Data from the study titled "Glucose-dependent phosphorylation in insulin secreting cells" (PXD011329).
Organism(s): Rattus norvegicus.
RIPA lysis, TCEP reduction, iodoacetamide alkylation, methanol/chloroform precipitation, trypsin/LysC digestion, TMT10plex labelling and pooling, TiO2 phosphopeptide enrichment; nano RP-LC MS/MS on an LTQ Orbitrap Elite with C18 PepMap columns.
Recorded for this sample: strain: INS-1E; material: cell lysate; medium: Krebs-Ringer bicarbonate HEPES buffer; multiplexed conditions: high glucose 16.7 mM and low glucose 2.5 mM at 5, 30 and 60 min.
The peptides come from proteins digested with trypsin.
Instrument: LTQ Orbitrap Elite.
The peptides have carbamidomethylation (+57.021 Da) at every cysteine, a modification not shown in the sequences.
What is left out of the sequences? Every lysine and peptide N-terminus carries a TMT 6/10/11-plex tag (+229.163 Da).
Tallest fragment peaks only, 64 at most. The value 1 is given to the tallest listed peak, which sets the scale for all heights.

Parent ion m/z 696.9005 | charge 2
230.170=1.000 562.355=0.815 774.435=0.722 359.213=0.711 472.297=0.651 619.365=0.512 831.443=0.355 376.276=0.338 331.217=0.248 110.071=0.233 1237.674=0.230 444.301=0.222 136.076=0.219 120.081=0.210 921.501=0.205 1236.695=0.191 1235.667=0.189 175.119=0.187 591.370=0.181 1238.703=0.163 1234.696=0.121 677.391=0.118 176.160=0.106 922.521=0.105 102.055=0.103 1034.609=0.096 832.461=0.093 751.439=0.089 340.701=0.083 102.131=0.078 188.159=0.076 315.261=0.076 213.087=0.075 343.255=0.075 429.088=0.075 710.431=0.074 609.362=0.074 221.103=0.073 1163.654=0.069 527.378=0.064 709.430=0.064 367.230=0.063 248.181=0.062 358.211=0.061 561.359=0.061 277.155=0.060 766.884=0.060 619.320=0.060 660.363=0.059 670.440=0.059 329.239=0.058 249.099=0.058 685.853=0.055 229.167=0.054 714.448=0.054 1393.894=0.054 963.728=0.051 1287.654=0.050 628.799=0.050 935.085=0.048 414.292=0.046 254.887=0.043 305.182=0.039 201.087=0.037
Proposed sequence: ELFPDWK [firm, 99%]
Error: +0.7 ppm; Intensity explained: 60%; Cleavages seen: 5 of 6; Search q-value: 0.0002; Source protein: Electron transfer flavoprotein-ubiquinone oxidoreductase, mitochondrial (Etfdh, Q6UPE1); Organism: Rattus norvegicus; Neutral mass: 1391.786 Da
Ions assigned: 376.276: y(1); 562.355: y(2); 774.435: y(4); 921.501: y(5); 359.213: b(1); 472.297: b(2); 619.365: b(3); 831.443: b(5); 331.217: a(1); 444.301: a(2); 591.370: a(3); 213.087: PD internal; 358.211: LFP internal; 102.055: immonium E; 120.081: immonium F; 230.170: cleaved tag